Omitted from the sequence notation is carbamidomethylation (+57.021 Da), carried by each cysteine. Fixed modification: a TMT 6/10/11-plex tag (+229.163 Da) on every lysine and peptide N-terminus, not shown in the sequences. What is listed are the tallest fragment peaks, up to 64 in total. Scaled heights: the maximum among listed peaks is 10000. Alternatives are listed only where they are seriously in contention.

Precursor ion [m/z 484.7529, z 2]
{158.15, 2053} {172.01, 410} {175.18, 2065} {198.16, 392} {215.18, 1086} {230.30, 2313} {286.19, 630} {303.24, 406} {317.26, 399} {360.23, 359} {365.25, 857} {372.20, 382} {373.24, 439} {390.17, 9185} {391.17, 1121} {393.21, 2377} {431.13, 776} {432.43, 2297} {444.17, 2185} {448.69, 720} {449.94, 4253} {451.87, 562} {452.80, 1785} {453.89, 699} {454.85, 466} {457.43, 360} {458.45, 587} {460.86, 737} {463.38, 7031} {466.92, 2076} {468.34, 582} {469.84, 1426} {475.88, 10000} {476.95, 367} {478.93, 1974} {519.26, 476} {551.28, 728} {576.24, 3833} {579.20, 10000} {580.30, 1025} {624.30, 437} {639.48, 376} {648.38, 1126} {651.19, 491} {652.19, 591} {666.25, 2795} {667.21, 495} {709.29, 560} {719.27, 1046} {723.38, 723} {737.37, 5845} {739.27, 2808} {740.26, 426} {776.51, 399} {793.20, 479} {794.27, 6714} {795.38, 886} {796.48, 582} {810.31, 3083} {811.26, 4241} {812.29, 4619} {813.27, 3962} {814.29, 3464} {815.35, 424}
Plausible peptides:
  YGESAGR 0.99
Chemical formula: C38[13C]4H66N11[15N]O14
Calculated monoisotopic mass: 967.4926 Da
Precursor mass error: -1.4 ppm
Explained intensity: 51%
Bond coverage: 6 of 6
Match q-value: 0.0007
Taxon: Mus musculus
Neutral mass: 967.491 Da
Labelled peaks:
y_1-NH3 158.15
y_1 175.18
y_3-NH3 286.19
y_3 303.24
a_1 365.25
y_4-H2O 372.20
y_4-NH3 373.24
y_4 390.17
y_4 isotope 391.17
b_1 393.21
precursor-H2O^2 475.88
y_5 519.26
a_3 551.28
y_6 576.24
b_3 579.20
b_3 isotope 580.30
b_4-H2O 648.38
b_4 666.25
b_4 isotope 667.21
b_5-H2O 719.27
b_5 737.37
b_6 794.27
b_6 isotope 795.38

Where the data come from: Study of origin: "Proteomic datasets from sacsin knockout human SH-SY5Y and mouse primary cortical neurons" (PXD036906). The sample was taken from Mus musculus. The peptides come from proteins digested with trypsin. Fragmentation was done with CID. Low-resolution MS/MS; allow 0.5 m/z on fragment masses.